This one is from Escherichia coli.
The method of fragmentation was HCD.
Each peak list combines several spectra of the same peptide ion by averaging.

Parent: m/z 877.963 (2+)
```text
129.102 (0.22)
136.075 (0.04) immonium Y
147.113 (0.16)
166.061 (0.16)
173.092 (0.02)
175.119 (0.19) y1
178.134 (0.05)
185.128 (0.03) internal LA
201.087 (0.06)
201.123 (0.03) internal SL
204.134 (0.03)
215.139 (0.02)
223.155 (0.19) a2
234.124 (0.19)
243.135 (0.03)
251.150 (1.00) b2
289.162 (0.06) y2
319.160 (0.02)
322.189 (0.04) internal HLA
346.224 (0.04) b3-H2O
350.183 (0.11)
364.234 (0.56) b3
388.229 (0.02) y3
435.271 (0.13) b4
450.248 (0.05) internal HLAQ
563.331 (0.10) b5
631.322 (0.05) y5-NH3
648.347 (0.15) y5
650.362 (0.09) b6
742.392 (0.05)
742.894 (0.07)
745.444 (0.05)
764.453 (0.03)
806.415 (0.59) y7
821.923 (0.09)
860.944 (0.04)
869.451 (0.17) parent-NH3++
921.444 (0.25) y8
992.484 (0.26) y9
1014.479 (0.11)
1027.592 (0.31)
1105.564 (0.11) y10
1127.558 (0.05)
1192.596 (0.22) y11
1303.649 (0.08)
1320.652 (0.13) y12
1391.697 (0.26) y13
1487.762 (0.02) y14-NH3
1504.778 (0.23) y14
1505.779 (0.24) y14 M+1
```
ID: LHLAQSLAN[+0.9840]GTPYVNR (confidence 99%)
Elemental formula: C77H123N23O24
Protein match: HTH-type transcriptional regulator HexR (hexR, P46118)
Residues: 68-83
Order not fixed by the main ion series: L1-H2, G10-T11, P12-Y13